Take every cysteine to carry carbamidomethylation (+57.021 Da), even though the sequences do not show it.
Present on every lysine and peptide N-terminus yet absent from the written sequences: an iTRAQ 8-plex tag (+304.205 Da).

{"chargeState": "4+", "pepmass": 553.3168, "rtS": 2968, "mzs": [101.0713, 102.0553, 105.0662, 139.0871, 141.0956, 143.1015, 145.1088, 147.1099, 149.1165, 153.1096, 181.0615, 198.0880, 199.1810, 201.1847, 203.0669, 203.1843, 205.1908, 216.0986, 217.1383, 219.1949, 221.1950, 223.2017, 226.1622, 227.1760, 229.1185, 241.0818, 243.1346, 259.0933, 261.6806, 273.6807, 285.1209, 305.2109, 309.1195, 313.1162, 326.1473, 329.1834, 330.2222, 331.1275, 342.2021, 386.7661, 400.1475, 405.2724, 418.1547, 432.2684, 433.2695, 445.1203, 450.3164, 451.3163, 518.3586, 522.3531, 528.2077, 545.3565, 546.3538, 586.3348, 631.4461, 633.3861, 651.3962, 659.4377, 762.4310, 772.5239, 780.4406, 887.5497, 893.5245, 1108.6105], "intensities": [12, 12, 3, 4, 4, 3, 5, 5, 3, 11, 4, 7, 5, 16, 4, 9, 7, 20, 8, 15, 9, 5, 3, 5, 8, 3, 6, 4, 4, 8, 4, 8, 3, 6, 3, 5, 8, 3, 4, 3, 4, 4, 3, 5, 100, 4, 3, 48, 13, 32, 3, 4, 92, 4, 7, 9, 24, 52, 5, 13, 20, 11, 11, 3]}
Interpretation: QLLLDSQSQLEEAK, probability 0.99
Molecular formula: C82[13C]14H164N24[15N]2O32
Calculated monoisotopic mass: 2209.2415 Da
Bond coverage: 11 of 13
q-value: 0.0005
Source protein: Ribosome-binding protein 1 (Rrbp1, F1M853)
Order taken from the database: S6-Q7, S8-Q9
Ion assignments:
imm. Q 101.0713
imm. E 102.0553
SQ-18 internal 198.0880
LL-28 internal 199.1810
DS internal 203.0669
SQ internal 216.0986
y1^2 226.1622
LL internal 227.1760
LD internal 229.1185
EE-18 internal 241.0818
LE internal 243.1346
EE internal 259.0933
y2^2 261.6806
intact tag 305.2109
DSQ-18 internal 313.1162
SQL internal 329.1834
DSQ internal 331.1275
LLD internal 342.2021
a1 405.2724
DSQS internal 418.1547
b1 433.2695
y1 451.3163
a2 518.3586
y2 522.3531
b2 546.3538
a3 631.4461
y3-18 633.3861
y3 651.3962
b3 659.4377
y4-18 762.4310
b4 772.5239
y4 780.4406
b5 887.5497
y5 893.5245
y7 1108.6105

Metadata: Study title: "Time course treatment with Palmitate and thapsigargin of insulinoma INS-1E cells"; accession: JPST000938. Taxonomy: Rattus rattus. Conditions of this sample: material: INS-1E insulinoma cells; strain: INS-1E. Enzyme used for proteolysis: trypsin. Fragment spectra were generated by HCD and measured on LTQ Orbitrap Velos.